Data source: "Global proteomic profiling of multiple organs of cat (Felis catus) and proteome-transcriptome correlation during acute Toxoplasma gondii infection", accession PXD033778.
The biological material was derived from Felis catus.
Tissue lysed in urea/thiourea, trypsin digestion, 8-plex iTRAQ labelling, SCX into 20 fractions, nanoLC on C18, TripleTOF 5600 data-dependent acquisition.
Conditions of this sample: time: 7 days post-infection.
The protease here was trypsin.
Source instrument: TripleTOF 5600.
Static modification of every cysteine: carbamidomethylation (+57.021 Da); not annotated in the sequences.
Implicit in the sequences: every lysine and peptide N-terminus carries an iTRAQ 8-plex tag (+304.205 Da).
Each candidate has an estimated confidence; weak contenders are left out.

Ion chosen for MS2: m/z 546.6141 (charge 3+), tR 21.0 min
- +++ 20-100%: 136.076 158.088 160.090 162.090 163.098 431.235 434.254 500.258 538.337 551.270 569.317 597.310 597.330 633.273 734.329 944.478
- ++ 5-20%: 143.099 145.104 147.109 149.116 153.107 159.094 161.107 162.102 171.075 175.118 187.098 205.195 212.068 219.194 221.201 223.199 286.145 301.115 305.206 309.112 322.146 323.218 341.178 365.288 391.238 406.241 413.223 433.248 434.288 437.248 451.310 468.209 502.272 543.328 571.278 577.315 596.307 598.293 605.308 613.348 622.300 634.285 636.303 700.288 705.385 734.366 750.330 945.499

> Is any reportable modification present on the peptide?
Negative.

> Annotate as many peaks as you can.
m/z 175.118: y1
m/z 431.235: y3
m/z 734.329: y6
m/z 944.478: y8
m/z 434.254: b1
m/z 597.310: b2
m/z 286.145: y2-NH3
m/z 413.223: y3-H2O
m/z 569.317: a2
m/z 136.076: immonium Y

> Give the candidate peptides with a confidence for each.
  EYPPITSDQQR (prob. 98%)